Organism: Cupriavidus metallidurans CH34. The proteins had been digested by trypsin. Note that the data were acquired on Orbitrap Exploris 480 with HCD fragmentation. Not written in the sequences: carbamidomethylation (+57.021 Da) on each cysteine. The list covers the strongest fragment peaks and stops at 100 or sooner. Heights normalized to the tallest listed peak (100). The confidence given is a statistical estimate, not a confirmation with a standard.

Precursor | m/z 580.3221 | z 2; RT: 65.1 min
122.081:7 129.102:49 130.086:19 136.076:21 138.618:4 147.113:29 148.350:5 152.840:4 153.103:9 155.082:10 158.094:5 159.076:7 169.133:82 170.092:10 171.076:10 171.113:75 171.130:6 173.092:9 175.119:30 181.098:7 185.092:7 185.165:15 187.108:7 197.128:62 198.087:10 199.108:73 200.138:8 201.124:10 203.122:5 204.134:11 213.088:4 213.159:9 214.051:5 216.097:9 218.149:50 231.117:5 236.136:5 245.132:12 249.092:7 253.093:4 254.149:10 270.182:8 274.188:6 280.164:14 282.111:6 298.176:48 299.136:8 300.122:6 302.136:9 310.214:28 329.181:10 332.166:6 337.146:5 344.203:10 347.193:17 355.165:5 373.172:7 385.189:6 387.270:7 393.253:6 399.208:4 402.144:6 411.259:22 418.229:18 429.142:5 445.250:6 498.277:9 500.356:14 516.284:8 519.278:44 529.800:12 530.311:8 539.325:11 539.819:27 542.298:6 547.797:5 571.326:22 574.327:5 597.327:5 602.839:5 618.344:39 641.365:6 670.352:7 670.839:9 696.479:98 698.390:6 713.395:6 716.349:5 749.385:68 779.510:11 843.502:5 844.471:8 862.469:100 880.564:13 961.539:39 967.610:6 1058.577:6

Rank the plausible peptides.
TPVLMVTAEAK
Assignment confidence: confident, 99%

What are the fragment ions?
y1 147.11, y2 218.15, y3 347.19, y4 418.23, y5 519.28, y6 618.34, y7 749.39, y8 862.47, y9 961.54, y10^2 529.80, b2 199.11, b3 298.18, b4 411.26, b5 542.30, b6 641.37, y1-18 129.10, y1-17 130.09, y2-18 200.14, y2-17 201.12, y3-18 329.18, b2-18 181.10, b3-18 280.16, b4-18 393.25, a2 171.11, a3 270.18, internal TA-18 155.08, internal PV-28 169.13, internal TA 173.09, internal VL-28 185.17, internal PV 197.13, internal MV-28 203.12, internal VL 213.16, internal MV 231.12, internal LM 245.13, internal TAE 302.14, internal PVL 310.21, internal MVT 332.17, internal VLM 344.20, internal TAEA 373.17, internal LMVT 445.25

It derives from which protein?
Response regulator receiver domain protein (cheY, Q1LH10), residues 91 to 101.

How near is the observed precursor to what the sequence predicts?
A theoretical m/z of 580.3232 puts the error at -1.9 ppm.

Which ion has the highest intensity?
m/z 862.469 is y8: the last 8 residues (LMVTAEAK), charge 1+.